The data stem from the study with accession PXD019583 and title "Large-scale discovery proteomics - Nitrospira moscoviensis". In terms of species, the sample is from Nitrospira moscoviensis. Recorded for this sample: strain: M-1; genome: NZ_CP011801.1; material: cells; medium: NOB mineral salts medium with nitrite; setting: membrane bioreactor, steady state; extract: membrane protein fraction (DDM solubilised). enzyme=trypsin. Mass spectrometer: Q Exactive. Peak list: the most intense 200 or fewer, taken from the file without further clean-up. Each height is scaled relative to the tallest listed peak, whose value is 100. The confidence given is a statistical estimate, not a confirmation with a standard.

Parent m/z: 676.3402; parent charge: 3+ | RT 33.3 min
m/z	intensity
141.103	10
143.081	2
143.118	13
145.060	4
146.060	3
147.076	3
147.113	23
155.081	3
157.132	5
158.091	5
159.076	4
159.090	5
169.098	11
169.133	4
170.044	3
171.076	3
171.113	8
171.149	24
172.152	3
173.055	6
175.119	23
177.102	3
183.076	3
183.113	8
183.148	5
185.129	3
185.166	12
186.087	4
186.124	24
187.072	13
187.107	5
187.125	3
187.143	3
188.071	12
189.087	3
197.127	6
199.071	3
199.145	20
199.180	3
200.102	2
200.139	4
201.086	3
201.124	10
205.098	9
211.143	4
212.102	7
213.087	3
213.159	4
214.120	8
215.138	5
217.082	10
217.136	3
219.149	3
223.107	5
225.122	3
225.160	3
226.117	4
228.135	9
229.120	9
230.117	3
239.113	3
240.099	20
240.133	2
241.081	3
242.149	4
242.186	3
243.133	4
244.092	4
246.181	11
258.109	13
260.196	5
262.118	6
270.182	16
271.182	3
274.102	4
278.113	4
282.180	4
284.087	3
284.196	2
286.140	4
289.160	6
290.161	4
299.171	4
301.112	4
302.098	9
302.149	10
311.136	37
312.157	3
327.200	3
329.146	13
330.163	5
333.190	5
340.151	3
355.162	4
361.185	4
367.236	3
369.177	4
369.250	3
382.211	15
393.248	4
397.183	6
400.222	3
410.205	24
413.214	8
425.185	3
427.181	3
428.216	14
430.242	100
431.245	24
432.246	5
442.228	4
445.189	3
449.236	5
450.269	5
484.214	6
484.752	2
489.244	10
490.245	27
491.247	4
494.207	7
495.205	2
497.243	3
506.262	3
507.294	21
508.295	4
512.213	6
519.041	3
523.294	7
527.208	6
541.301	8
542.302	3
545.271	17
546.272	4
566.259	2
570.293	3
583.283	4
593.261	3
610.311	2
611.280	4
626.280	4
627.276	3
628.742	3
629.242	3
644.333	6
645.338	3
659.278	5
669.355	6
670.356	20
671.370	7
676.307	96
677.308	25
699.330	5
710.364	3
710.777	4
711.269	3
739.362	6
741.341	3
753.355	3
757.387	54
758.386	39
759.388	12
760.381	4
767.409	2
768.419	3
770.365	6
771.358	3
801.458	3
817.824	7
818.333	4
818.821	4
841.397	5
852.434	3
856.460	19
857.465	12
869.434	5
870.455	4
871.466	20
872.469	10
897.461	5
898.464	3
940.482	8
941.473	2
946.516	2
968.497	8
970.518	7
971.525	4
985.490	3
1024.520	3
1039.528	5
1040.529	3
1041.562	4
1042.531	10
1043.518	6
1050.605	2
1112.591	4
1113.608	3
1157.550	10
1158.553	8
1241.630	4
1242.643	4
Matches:
- EQAVISEIDGEVSYGGFVK [high, 99%]
Chemical formula: C90H139N21O32
Share of listed intensity explained: 30%
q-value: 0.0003
From protein: DNA-directed RNA polymerase subunit beta' (rpoC, A0A0K2G9J9)
Position in protein: 1142-1160
Neutral mass: 2025.999 Da
Order not fixed by the main ion series: E1-Q2, S6-E7, G10-E11, V12-S13
Assignments: y1+ at 147.113, y2+ at 246.181, y3+ at 393.248, y3++ at 197.127, y4+ at 450.269, y5+ at 507.294, y6+ at 670.356, y8+ at 856.460, y10+ at 1042.531, y11+ at 1157.550, b2+ at 258.109, b3+ at 329.146, b4+ at 428.216, b5+ at 541.301, b7+ at 757.387, b8+ at 870.455, b9+ at 985.490, y10-H2O+ at 1024.520, y18-H2O++ at 940.482, b2-H2O+ at 240.099, b2-NH3+ at 241.081, b3-H2O+ at 311.136, b4-H2O+ at 410.205, b5-H2O+ at 523.294, b6-H2O+ at 610.311, b7-H2O+ at 739.362, b8-H2O+ at 852.434, a2+ at 230.117, a4+ at 400.222, int. GGF at 262.118, int. YGG at 278.113, int. DGE-H2O at 284.087, int. AVI at 284.196, int. IDG at 286.140, int. QAV at 299.171, int. DGE at 302.098, int. GGFV at 361.185, int. YGGF at 425.185, y5+ 13C at 508.295, b5+ 13C at 542.302, b7+ 13C at 758.386, b7+ 13C2 at 759.388, y8+ 13C at 857.465, y11+ 13C at 1158.553